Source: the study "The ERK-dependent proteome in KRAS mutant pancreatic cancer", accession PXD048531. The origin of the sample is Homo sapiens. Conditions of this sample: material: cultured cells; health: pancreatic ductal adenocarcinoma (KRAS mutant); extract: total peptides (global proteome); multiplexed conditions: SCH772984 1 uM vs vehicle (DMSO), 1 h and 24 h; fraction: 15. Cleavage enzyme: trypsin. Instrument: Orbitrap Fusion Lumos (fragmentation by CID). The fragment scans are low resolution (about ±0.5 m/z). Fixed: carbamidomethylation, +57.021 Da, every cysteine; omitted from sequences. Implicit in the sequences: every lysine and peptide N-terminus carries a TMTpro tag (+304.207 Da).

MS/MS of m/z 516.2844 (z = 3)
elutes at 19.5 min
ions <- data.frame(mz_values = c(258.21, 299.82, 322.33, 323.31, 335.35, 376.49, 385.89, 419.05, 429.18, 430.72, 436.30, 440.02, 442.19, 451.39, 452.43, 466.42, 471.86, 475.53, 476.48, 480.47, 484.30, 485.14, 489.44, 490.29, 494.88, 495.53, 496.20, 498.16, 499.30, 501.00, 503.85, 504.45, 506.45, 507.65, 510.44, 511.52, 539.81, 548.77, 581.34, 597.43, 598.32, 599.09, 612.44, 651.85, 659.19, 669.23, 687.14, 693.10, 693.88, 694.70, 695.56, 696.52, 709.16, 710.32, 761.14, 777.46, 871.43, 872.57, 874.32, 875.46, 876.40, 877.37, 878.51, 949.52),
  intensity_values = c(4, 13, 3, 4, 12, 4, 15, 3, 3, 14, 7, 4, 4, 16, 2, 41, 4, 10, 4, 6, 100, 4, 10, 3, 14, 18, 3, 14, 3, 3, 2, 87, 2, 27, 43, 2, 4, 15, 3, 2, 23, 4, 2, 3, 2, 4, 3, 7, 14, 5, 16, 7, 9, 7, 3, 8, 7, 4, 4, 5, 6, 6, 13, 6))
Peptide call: QNETTAM(ox)K [very strong, 99%]
Monoisotopic mass: 1545.8318 Da; Bonds covered: 6 of 7; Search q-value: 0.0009; Protein: Calcium-binding and coiled-coil domain-containing protein 2 (CALCOCO2, Q13137); Position in protein: 291-298; Species: Homo sapiens; Neutral mass: 1545.831 Da; Order not shown by the fragments: Q1-N2
Labelled peaks:
299.82	y2²⁺
335.35	y3²⁺
385.89	y4²⁺
430.72	b5-H2O²⁺
436.30	y5²⁺
451.39	y1
452.43	y1 13C
466.42	b6-H2O²⁺
475.53	b6²⁺
501.00	y6²⁺
510.44	parent-H2O³⁺
548.77	b7²⁺ or y7-H2O²⁺
598.32	y2
777.46	b4
871.43	y5
872.57	y5 13C
878.51	b5
949.52	b6